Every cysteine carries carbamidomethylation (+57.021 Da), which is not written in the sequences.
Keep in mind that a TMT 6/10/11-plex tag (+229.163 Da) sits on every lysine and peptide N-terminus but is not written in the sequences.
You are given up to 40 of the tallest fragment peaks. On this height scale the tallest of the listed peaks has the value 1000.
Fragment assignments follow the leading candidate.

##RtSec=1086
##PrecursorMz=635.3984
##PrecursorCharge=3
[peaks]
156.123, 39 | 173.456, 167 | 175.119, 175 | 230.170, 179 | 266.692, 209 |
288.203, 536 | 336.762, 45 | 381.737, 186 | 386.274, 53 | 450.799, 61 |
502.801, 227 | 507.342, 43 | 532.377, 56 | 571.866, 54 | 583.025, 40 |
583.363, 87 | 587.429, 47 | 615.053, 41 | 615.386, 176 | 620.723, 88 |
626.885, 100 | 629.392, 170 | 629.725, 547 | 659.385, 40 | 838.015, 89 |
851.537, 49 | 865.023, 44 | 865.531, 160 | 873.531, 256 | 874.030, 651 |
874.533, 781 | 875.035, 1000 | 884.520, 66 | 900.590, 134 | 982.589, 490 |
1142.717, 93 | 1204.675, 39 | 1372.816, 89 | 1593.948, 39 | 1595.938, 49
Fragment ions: 175.119 is y1+ +R; 532.377 is y2+ +K; 266.692 is y2++; 381.737 is y4++ +TE; 502.801 is y6++ +LE; 1204.675 is y8+ +AE; 659.385 is y9++ +I; 587.429 is b1+ +K; 386.274 is b3++ +IA; 900.590 is b4+ +E; 450.799 is b4++; 507.342 is b5++ +L; 1142.717 is b6+ +E; 571.866 is b6++; 1372.816 is b8+ +TE; 865.531 is b9++ +K; 629.392 is precursor-H2O+++; 629.725 is precursor-NH3+++; 230.170 is whole tag
Assignment: KIAELETEKR [secure, 99%]
Modifications: only the fixed ones; Molecular formula: C76[13C]12H153N18[15N]3O24; Theoretical neutral mass: 1903.1711 Da; Mass error: +1.2 ppm; Explained intensity: 35%; Cleavages seen: 8 of 9; Species: Homo sapiens; Neutral mass: 1903.173 Da

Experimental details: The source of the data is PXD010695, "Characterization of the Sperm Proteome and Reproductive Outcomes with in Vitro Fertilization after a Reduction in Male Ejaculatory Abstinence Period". Taxonomy: Homo sapiens. Experimental condition: material: sperm from semen; clinical group: normal. Protein digestion was performed with trypsin. These are HCD spectra acquired on Orbitrap Fusion.